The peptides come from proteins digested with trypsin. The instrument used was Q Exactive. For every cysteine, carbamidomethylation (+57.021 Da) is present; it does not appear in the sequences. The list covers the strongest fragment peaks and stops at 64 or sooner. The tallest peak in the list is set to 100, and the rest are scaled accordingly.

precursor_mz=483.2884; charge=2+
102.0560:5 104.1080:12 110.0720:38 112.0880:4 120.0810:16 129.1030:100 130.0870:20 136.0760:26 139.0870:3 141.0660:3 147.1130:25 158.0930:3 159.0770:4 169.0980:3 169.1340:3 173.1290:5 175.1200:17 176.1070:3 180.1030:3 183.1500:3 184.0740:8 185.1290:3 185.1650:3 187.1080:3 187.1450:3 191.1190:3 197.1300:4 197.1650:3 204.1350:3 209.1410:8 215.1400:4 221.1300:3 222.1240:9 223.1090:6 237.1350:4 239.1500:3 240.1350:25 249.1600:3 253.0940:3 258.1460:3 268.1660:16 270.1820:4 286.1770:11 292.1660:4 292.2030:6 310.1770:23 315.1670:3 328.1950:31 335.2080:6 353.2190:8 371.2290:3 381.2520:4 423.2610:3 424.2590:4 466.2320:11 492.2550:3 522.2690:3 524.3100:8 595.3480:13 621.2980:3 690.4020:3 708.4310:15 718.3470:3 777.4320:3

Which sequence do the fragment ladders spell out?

Precursor m/z 483.2884 at 2+ works out to 964.562 Da neutral mass.

y series (read from the C-terminus; start 19.018, water plus a proton):
y1 147.1130: +128.0952 = K
y2 310.1770: +163.0640 = Y
y3 423.2610: +113.0840 = L/I
y4 524.3100: +101.0490 = T
y5 595.3480: +71.0380 = A
y6 708.4310: +113.0830 = L/I
The whole peptide (MH+) lies 257.14 above the last y ion, matching a gap that could be E + K, or R + T

The b ions, taken from the N-terminus, build up from a proton (1.007):
b2 258.1460: +257.1387 = a gap that could be E + K, or R + T
b3 371.2290: +113.0830 = L/I

These steps get as far as (257.1387 Da)LATLYK, leaving the gaps open. I and L are not distinguished.

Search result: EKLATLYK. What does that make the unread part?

257.1387 Da is EK, whose residues add up to 257.138.
The peptide's calculated mass is 964.559 Da.

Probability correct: 0.99
Fragment ions:
* 102.0560 = a(1)
* 129.1030 = y(1)-18
* 130.0870 = y(1)-17
* 136.0760 = imm Y
* 147.1130 = y(1)
* 240.1350 = b(2)-18
* 258.1460 = b(2)
* 268.1660 = int. LAT-18
* 286.1770 = int. LAT
* 292.1660 = y(2)-18
* 310.1770 = y(2)
* 353.2190 = b(3)-18
* 371.2290 = b(3)
* 423.2610 = y(3)
* 424.2590 = b(4)-18
* 524.3100 = y(4)
* 595.3480 = y(5)
* 708.4310 = y(6)